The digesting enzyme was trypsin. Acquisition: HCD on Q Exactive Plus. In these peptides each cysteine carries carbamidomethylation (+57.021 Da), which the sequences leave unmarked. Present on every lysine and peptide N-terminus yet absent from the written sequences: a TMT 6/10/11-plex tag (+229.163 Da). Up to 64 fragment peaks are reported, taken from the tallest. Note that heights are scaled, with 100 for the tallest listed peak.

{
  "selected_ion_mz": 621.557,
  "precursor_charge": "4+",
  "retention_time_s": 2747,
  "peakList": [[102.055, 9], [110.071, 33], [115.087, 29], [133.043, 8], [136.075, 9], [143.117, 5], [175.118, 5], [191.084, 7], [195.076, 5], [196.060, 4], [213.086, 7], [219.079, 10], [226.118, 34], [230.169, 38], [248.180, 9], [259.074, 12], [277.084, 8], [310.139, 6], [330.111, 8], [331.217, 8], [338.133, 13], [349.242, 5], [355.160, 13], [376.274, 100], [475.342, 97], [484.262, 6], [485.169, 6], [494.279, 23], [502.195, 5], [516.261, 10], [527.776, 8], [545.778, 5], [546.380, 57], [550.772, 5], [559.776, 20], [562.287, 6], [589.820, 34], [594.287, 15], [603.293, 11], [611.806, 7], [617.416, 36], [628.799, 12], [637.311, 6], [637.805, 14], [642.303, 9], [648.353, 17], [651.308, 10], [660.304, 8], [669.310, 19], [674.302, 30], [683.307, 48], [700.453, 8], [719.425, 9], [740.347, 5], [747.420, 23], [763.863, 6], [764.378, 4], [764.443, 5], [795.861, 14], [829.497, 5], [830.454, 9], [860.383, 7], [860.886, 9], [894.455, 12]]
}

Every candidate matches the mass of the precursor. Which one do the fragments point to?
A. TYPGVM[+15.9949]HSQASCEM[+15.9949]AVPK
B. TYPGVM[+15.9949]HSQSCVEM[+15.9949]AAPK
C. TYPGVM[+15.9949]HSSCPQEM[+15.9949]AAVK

Answer: C

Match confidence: secure
Annotated peaks:
ion	m/z
immonium E	102.055
immonium H	110.071
immonium C(cam)	133.043
immonium Y	136.075
internal M[+15.9949]A-28	191.084
internal M[+15.9949]A	219.079
internal PQ	226.118
tag ion	230.169
internal EM[+15.9949]-18	259.074
internal EM[+15.9949]	277.084
b1	331.217
internal PQE	355.160
y1	376.274
y2	475.342
b2	494.279
internal PQEM[+15.9949]	502.195
b7(2+)	516.261
y3	546.380
b8-18(2+)	550.772
b8(2+)	559.776
b9-18(2+)	594.287
b9(2+)	603.293
y4	617.416
b4	648.353
b10-18(2+)	674.302
b10(2+)	683.307
y5-64	700.453
a5	719.425
b5	747.420
b12(2+)	795.861
y6-64	829.497
b6-64	830.454
b13(2+)	860.383
b13(2+) M+1	860.886
b6	894.455